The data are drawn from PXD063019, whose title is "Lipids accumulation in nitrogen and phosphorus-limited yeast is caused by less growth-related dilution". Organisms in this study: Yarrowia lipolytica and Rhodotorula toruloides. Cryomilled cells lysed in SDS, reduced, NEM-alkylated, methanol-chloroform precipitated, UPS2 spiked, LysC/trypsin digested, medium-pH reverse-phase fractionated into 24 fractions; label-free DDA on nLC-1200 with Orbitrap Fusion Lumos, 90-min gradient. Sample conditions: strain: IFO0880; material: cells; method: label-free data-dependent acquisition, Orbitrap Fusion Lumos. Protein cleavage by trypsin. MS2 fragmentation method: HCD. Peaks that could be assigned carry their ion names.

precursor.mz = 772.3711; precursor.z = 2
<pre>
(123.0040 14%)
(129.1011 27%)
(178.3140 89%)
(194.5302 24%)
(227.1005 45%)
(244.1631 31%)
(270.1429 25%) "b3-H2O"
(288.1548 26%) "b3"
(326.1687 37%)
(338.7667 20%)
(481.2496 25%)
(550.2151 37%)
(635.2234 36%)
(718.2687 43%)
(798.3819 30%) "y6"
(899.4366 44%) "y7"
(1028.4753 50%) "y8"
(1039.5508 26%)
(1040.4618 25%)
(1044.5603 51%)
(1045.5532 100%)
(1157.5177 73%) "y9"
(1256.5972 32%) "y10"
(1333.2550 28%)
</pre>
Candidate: SSLVEETFYQGQR
P(correct): 90%
Mods: none | Molecular formula: C67H102N18O24 | Calculated monoisotopic mass: 1542.7314 Da | Mass error: -2.5 ppm | Bonds covered: 5 of 12 | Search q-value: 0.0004 | Order not shown by the fragments: S1-L3, F8-R13